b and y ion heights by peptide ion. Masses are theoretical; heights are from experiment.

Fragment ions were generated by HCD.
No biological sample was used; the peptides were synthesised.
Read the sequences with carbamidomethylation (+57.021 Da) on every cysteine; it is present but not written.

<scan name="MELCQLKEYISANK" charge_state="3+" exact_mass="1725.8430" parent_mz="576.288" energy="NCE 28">
<m_z>147.113 261.090 261.156 332.193 374.174 419.225 476.759 516.746 532.309 533.301 597.330 598.278 662.264 677.345 695.372 733.887 775.348 798.409 824.415 952.510 1032.485 1065.594 1193.652 1195.549</m_z>
<abundance>4 37 7 4 4 16 5 2 8 4 4 1 2 32 7 100 2 70 10 6 2 3 2 1</abundance>
<assignment>"y1" "b2" "y2" "y3" "b3" "y4" "y8++" "b8++" "y5" "y9++" "y10++" "b9++" "b5" "y11++" "y6" "y12++" "b6" "y13++" "y7" "y8" "b8" "y9" "y10" "b9"</assignment>
</scan>

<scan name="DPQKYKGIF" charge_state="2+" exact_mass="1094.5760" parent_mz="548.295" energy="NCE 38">
<m_z>166.086 213.087 279.170 336.192 341.146 380.703 409.214 442.255 464.287 465.756 469.241 490.782 627.350 632.304 755.445 760.399 817.420 883.504 930.504</m_z>
<abundance>100 31 16 3 19 3 7 6 35 8 14 87 32 14 52 4 21 18 4</abundance>
<assignment>"y1" "b2" "y2" "y3" "b3" "b6++" "b7++" "y7++" "y4" "b8++" "b4" "y8++" "y5" "b5" "y6" "b6" "b7" "y7" "b8"</assignment>
</scan>

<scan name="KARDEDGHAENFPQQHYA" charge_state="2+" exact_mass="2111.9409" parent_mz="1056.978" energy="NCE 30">
<m_z>356.240 390.177 471.267 518.236 600.310 612.274 685.808 715.337 734.334 743.347 772.358 798.363 862.393 890.416 909.417 930.922 957.412 980.454 992.930 1004.458 1012.454 1109.497 1133.501 1204.538 1223.540 1370.608 1398.619 1595.720</m_z>
<abundance>6 50 16 8 8 5 6 81 3 74 7 12 26 17 23 100 5 14 6 19 95 16 7 10 11 26 16 3</abundance>
<assignment>"b3" "y3" "b4" "y4" "b5" "b11++" "b12++" "b6" "b13++" "y6" "b7" "b14++" "b15++" "y7" "b8" "b16++" "y16++" "b9" "y17++" "y8" "b17++" "b10" "y9" "y10" "b11" "b12" "y12" "b14"</assignment>
</scan>

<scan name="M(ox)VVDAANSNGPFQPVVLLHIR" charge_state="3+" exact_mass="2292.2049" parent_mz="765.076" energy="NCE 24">
<m_z>175.119 247.111 288.203 346.180 375.753 425.262 461.206 473.813 532.244 538.346 603.281 651.430 659.903 688.414 717.324 745.436 750.498 788.952 804.356 845.973 849.567 881.492 917.010 946.620 974.524 975.420 1024.058 1073.592 1074.678 1347.600</m_z>
<abundance>11 41 7 43 3 11 9 30 12 14 14 9 9 13 4 6 11 8 4 17 3 30 22 100 54 9 72 5 9 7</abundance>
<assignment>"y1" "b2" "y2" "b3" "y6++" "y3" "b4" "y8++" "b5" "y4" "b6" "y5" "y11++" "y12++" "b7" "y13++" "y6" "y14++" "b8" "y15++" "y7" "y16++" "y17++" "y8" "y18++" "b10" "y19++" "y20++" "y9" "b13"</assignment>
</scan>

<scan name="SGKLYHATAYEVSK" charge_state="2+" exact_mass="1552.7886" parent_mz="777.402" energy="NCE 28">
<m_z>147.113 234.145 273.156 333.213 386.240 429.727 462.256 465.246 503.254 546.777 549.303 584.785 611.299 625.319 641.327 660.833 686.362 696.356 704.349 705.375 733.886 757.399 797.404 858.447 868.441 929.484 1005.500 1092.547 1168.563 1221.590 1281.647 1320.658 1407.690</m_z>
<abundance>23 83 29 38 76 2 18 4 12 12 52 6 37 14 25 20 46 13 16 26 7 30 35 11 61 17 100 16 74 42 25 41 8</abundance>
<assignment>"y1" "y2" "b3" "y3" "b4" "b8++" "y4" "b9++" "y9++" "b10++" "b5" "y10++" "b11++" "y5" "y11++" "b12++" "b6" "y6" "b13++" "y12++" "y13++" "b7" "y7" "b8" "y8" "b9" "y9" "b10" "y10" "b11" "y11" "b12" "b13"</assignment>
</scan>

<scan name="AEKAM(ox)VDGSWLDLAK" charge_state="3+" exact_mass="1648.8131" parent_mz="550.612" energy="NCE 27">
<m_z>147.113 201.087 218.150 274.131 280.176 323.665 329.182 331.234 373.216 381.179 400.219 409.689 416.732 446.261 453.205 546.245 547.254 552.290 559.345 646.323 660.300 661.326 725.374 745.424 761.350 789.895 818.371 832.456 889.478 905.403 1004.505 1091.483 1103.573</m_z>
<abundance>12 24 12 7 4 7 3 16 19 26 5 5 5 46 5 3 36 2 100 14 4 1 40 78 15 15 11 19 56 19 25 5 3</abundance>
<assignment>"y1" "b2" "y2" "b5++" "y5++" "b6++" "b3" "y3" "y6++" "b7++" "b4" "b8++" "y7++" "y4" "b9++" "b10++" "b5" "y10++" "y5" "b6" "b12++" "y12++" "y13++" "y6" "b7" "y14++" "b8" "y7" "y8" "b9" "y9" "b10" "y10"</assignment>
</scan>